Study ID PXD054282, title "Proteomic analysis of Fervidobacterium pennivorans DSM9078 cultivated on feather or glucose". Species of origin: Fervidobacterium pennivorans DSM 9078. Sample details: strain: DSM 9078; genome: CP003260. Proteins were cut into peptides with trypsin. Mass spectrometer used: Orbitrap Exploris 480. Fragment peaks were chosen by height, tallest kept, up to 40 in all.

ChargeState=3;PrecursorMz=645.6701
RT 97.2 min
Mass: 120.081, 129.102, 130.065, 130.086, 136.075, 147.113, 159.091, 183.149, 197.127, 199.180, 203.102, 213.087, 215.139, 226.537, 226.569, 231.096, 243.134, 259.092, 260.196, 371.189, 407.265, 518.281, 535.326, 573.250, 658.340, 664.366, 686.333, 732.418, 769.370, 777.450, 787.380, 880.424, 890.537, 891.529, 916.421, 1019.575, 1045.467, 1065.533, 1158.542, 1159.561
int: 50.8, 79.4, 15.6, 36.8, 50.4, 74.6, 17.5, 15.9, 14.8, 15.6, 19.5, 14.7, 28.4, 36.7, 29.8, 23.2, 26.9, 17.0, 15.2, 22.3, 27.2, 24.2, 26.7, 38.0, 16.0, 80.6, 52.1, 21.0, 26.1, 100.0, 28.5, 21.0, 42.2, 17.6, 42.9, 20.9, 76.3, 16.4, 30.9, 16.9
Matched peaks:
y6 777.450
y5 664.366
y1-H2O 129.102
b9 1045.467
y1 147.113
b6 686.333
imm. F 120.081
b8 916.421
y7 890.537
b5 573.250
y1-NH3 130.086
b10 1158.542
b7 787.380
int(IT) 215.139
y3 407.265
int(EI) 243.134
y4 535.326
b7-H2O 769.370
int(TE) 231.096
int(LEQ) 371.189
y8 1019.575
int(TE-CO) 203.102
int(EE) 259.092
a6 658.340
y2 260.196
int(IT-H2O) 197.127
int(TE-H2O) 213.087
Top candidate: KEGEEITEELLEQFIK 99%
Modified residues: none
Formula: C86H139N19O31
Theoretical neutral mass: 1933.9884 Da
Explained intensity: 78%
Bond coverage: 11 of 15
Source protein: DNA-directed RNA polymerase subunit beta' (rpoC, H9UF08)
Protein positions: 1523-1538
Species: Fervidobacterium pennivorans
Precursor neutral mass: 1933.988 Da
Specificity: one end was not made by the enzyme